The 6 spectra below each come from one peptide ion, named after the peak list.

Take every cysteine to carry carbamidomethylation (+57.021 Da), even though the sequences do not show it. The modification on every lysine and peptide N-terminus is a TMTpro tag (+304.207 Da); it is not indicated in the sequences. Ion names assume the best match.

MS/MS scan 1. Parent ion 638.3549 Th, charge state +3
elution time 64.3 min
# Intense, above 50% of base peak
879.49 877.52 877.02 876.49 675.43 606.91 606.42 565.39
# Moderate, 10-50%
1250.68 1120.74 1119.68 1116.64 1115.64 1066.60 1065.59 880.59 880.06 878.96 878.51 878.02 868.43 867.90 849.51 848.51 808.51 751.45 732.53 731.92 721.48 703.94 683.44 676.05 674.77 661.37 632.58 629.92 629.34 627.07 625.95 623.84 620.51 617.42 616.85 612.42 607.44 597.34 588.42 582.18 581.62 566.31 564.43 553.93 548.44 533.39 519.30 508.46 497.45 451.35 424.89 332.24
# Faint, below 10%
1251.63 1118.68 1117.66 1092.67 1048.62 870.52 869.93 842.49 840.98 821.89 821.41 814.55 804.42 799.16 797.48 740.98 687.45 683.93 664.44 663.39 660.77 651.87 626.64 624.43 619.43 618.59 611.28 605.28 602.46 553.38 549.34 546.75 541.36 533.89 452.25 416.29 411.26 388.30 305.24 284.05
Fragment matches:
451.35 y1
565.39 y2
751.45 y3
848.51 y4
424.89 y4++
1092.67 y6
546.75 y6++
597.34 y7++
1250.68 y8
625.95 y8++
683.44 y9++
548.44 b2
663.39 b3
332.24 b3++
821.41 b5
411.26 b5++
1065.59 b7
533.39 b7++
582.18 b8++
731.92 b10++
804.42 b5-NH3
1048.62 b7-NH3
632.58 precursor-H2O+++
452.25 y1 13C
549.34 b2 13C
566.31 y2 13C
849.51 y4 13C
1066.60 b7 13C
1251.63 y8 13C
Candidate peptides:
1. RSDGTPFPWNK - high, 99%
Modifications: only the fixed ones | Formula: C75[13C]14H135N19[15N]4O23 | Calculated mass: 1912.0452 Da | Protein match: Endoplasmic reticulum aminopeptidase 1 (ERAP1, Q9NZ08) | Order taken from the database: R1-S2, P6-F7

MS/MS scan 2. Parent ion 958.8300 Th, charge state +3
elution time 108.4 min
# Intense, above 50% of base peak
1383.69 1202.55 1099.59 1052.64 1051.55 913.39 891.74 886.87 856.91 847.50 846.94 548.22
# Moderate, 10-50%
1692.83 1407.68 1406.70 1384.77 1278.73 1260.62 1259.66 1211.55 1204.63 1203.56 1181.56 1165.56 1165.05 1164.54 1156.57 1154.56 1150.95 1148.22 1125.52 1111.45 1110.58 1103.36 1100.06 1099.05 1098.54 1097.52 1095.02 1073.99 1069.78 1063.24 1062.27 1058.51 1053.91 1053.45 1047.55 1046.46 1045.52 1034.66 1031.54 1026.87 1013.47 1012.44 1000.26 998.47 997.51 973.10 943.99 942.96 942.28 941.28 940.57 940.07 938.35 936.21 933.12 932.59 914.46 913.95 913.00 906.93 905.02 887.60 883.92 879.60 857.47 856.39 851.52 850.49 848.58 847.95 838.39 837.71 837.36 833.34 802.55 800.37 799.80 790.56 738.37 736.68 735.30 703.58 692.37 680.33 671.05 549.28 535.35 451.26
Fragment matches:
451.26 y3
548.22 y4
850.49 y7
997.51 y8
1110.58 y9
703.58 y12++
837.36 y15++
886.87 y16++
1046.46 b6
1103.36 b7
1202.55 b8
1259.66 b9
735.30 b11++
1164.54 b19++
833.34 y7-NH3 or b13++
549.28 y4 13C
851.52 y7 13C
998.47 y8 13C
1111.45 y9 13C
1203.56 b8 13C
Candidate peptides:
1. GYYEQTGVGPLPVVLFNGMPFER - fairly high, 90%
Modifications: only the fixed ones | Formula: C128[13C]7H201N29[15N]2O36S | Calculated mass: 2873.4747 Da | Protein match: UDP-glucose:glycoprotein glucosyltransferase 1 (UGGT1, Q9NYU2) | Order taken from the database: G1-T6, P10-L11, P12-V14, N17-M19, F21-R23

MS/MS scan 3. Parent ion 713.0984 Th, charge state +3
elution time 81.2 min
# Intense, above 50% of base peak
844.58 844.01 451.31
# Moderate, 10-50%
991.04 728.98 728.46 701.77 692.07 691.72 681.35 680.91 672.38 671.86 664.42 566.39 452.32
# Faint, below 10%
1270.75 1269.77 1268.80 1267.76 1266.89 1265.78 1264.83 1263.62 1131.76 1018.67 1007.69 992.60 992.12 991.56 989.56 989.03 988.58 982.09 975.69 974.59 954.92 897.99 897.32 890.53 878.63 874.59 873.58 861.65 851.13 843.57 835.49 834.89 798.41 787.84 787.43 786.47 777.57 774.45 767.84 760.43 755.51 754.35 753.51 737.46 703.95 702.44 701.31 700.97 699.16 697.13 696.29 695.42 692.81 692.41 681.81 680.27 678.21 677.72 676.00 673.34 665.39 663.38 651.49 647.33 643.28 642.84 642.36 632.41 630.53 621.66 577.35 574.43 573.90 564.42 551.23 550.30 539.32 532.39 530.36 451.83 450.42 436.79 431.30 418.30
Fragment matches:
451.31 y1
550.30 y2
664.42 y3
777.57 y4
878.63 y5
890.53 b6
1018.67 b7
1131.76 b8
566.39 b8++
680.91 b10++
844.01 b13++
989.56 y6-NH3
671.86 b10-H2O++
728.46 b11-H2O++
551.23 y2 13C
665.39 y3 13C
Candidate peptides:
1. SIGNLTQLQTLNVK - fairly high, 90%
Modifications: only the fixed ones | Formula: C82[13C]14H167N21[15N]4O28 | Calculated mass: 2136.2763 Da | Protein match: E3 ubiquitin-protein ligase LRSAM1 (LRSAM1, Q6UWE0) | Order taken from the database: S1-T6

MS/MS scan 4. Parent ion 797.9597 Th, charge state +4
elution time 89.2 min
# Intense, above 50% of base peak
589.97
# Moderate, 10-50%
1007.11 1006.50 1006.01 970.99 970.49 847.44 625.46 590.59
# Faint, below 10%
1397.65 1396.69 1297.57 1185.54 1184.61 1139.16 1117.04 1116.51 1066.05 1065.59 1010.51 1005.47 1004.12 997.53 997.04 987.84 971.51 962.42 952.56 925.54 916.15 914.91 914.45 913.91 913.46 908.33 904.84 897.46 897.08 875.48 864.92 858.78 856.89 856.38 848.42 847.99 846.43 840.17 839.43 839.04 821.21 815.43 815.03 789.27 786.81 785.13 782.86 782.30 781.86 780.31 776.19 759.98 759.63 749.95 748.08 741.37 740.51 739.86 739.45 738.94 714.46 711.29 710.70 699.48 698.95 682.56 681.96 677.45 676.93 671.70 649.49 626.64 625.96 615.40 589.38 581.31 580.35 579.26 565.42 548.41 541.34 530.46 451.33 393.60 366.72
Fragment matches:
451.33 y1
589.97 y5++
681.96 y7++
739.45 y8++
1297.57 b9
1396.69 b10
698.95 b10++
856.38 b13++
913.91 b14++
970.49 b15++
1006.01 b16++
847.44 b13-H2O++
997.04 b16-H2O++
589.38 a3
625.46 y6++ or y12-H2O+++
1397.65 b10 13C
Candidate peptides:
1. AQLSDYSDIVTTLDLAPPTKK - high, 99%
Modifications: only the fixed ones | Formula: C125[13C]21H241N27[15N]6O44 | Calculated mass: 3187.8162 Da | Protein match: Double-strand-break repair protein rad21 homolog (RAD21, O60216) | Order taken from the database: A1-I9, T11-L13, P17-K20

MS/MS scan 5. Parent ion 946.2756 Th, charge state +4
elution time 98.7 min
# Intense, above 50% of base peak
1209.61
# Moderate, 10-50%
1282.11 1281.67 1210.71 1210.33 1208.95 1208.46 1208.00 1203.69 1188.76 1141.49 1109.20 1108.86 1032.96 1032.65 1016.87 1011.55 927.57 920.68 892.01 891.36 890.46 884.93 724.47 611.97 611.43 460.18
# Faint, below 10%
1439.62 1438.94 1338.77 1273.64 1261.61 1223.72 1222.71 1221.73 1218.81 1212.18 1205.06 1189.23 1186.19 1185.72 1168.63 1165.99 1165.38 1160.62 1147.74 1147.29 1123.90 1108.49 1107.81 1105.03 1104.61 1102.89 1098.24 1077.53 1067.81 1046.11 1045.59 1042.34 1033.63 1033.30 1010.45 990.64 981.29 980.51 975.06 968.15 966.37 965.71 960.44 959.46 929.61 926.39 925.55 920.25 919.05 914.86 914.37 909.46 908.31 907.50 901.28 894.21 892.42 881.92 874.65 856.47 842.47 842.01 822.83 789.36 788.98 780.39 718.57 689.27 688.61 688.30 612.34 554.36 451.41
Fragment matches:
460.18 y4
688.30 y6
890.46 y8
907.50 b3
1107.81 b5
1221.73 b6
611.43 b6++
724.47 b8++
1045.59 b13++
1108.49 b21+++
1203.69 b6-H2O or b24+++
1222.71 b6 13C
Candidate peptides:
1. KGISLNPEQWSQLKEQISDIDDAVR - fairly high, 95%
Modifications: only the fixed ones | Formula: C148[13C]21H276N38[15N]6O52 | Calculated mass: 3781.0832 Da | Protein match: Activated RNA polymerase II transcriptional coactivator p15 (SUB1, P53999) | Order taken from the database: K1-I3, S4-L5, P7-E8, Q9-L13, K14-I17, S18-D19, I20-D21, D22-R25

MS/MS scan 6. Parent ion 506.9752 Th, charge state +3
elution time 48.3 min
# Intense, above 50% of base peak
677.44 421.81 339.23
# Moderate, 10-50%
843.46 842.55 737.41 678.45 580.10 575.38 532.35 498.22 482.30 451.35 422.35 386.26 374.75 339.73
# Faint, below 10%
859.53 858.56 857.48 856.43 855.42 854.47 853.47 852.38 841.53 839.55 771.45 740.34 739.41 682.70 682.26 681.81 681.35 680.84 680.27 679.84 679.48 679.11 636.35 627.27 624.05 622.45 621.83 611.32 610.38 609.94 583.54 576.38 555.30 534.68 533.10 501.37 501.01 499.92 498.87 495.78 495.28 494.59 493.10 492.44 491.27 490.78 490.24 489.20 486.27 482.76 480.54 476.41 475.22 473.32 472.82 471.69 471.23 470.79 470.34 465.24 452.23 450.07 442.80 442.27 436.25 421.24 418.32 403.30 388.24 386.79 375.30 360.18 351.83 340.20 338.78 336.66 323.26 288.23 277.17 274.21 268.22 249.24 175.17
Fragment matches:
451.35 y1
677.44 y3
339.23 y3++
374.75 y4++
472.82 y6++
575.38 b4
771.45 b6
386.26 b6++
842.55 b7
421.81 b7++
452.23 y1 13C
576.38 b4 13C
678.45 y3 13C
843.46 b7 13C
Candidate peptides:
1. AGAAPVAPEK - high, 99%
Modifications: only the fixed ones | Formula: C56[13C]14H117N13[15N]4O19 | Calculated mass: 1517.9063 Da | Protein match: Rho guanine nucleotide exchange factor 2 (ARHGEF2, Q92974) | Order taken from the database: A1-A4, P5-V6, P8-E9

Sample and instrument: The sample originates from Homo sapiens. The study examines changes in RNA-binding proteins in malignant pleural mesothelioma using orthogonal organic phase separation (OOPS). Interfaces (RNA-bound proteins) and inputs (total proteome) of three patient-derived mesothelioma cell lines and healthy primary control cells grown under standard conditions were TMT-multiplexed and analysed, with each deposited result covering all cell lines. Conditions of this sample: material: cultured cells; mixed conditions: mesothelioma patient-derived cell lines 7T, 8T, 13T and healthy primary control cells. Enzyme: trypsin. Instrument: Orbitrap Fusion Lumos; fragmentation: CID. Fragment m/z values are accurate only to about 0.5.